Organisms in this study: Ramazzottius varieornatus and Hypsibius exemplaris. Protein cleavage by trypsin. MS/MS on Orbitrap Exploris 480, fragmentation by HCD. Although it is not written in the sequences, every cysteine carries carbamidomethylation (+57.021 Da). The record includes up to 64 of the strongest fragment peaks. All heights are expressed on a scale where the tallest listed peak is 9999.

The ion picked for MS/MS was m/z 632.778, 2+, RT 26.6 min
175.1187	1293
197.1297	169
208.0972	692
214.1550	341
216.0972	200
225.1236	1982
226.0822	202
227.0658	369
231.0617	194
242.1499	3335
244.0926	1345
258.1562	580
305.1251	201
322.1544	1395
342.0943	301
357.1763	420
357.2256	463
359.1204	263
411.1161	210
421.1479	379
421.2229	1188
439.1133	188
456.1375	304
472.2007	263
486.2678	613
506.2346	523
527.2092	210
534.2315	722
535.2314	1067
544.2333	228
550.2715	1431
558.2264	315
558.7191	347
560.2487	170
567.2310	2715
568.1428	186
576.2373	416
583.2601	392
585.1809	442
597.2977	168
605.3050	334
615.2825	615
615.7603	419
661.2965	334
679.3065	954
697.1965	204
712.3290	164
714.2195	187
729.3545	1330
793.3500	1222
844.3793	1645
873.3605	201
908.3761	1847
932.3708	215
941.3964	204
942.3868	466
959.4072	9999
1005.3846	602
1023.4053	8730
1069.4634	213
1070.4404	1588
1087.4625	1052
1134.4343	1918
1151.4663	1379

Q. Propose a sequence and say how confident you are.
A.
1. IQDDNEEVM[Oxidation]R: 99%

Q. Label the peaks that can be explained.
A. 175.1187 = y1 | 214.1550 = a2 | 216.0972 = int QD-CO | 225.1236 = b2-NH3 | 231.0617 = int DD | 242.1499 = b2 | 244.0926 = int QD | 258.1562 = y2-CH4SO | 305.1251 = y2-NH3 | 322.1544 = y2 | 357.1763 = b3 | 357.2256 = y3-CH4SO | 359.1204 = int QDD | 421.2229 = y3 | 472.2007 = b4 | 486.2678 = y4-CH4SO | 544.2333 = y9-CH4SO 2+ | 550.2715 = y4 | 567.2310 = y9-H2O 2+ | 576.2373 = y9 2+ | 661.2965 = y5-H2O | 679.3065 = y5 | 729.3545 = y6-CH4SO | 793.3500 = y6 | 844.3793 = y7-CH4SO | 908.3761 = y7 | 959.4072 = y8-CH4SO | 1005.3846 = y8-H2O | 1023.4053 = y8 | 1087.4625 = y9-CH4SO | 1134.4343 = y9-NH3 | 1151.4663 = y9

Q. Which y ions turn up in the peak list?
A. y1, y2, y3, y4, y5, y6, y7, y8 and y9.

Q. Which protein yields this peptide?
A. Neurotransmitter-gated ion-channel ligand-binding domain-containing protein (RvY_06743-1, A0A1D1V301, Ramazzottius varieornatus), residues 69 to 78.

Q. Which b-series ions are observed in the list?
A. b2, b3 and b4.

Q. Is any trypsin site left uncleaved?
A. The peptide contains none.